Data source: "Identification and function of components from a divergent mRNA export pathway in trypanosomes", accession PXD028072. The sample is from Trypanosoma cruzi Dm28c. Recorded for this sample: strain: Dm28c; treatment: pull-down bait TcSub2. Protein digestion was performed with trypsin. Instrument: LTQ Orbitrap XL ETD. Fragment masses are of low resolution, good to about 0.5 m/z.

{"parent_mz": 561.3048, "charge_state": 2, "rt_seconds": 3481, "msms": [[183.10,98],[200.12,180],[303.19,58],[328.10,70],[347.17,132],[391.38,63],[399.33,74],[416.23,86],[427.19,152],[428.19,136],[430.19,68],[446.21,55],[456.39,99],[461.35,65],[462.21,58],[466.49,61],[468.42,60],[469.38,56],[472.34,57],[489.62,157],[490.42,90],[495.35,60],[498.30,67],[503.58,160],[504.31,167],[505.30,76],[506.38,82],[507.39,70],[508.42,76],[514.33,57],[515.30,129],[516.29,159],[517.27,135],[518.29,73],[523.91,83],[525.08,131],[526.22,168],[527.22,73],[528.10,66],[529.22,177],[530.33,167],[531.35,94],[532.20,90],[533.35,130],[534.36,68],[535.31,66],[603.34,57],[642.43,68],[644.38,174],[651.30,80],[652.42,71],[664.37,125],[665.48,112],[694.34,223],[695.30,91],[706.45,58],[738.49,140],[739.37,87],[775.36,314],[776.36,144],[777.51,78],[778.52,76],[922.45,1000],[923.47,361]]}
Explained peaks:
* 303.19 = y3
* 416.23 = y4
* 529.22 = y5
* 644.38 = y6
* 775.36 = y7
* 922.45 = y8
* 200.12 = b2
* 347.17 = b3
* 399.33 = y4-NH3
* 183.10 = b2-NH3
* 776.36 = y7 isotope
* 923.47 = y8 isotope
Matches: {"AQFMDIIGVK": "99%"}
Modified residues: none | Molecular formula: C51H84N12O14S | Calculated monoisotopic mass: 1120.5951 Da | Precursor mass error: -0.0 ppm | Share of listed intensity explained: 36% | Cleavages seen: 6 of 9 | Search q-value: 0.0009 | Protein's organism: Trypanosoma cruzi | Precursor neutral mass: 1120.595 Da | Residues the ladder does not order: A1-Q2, G8-K10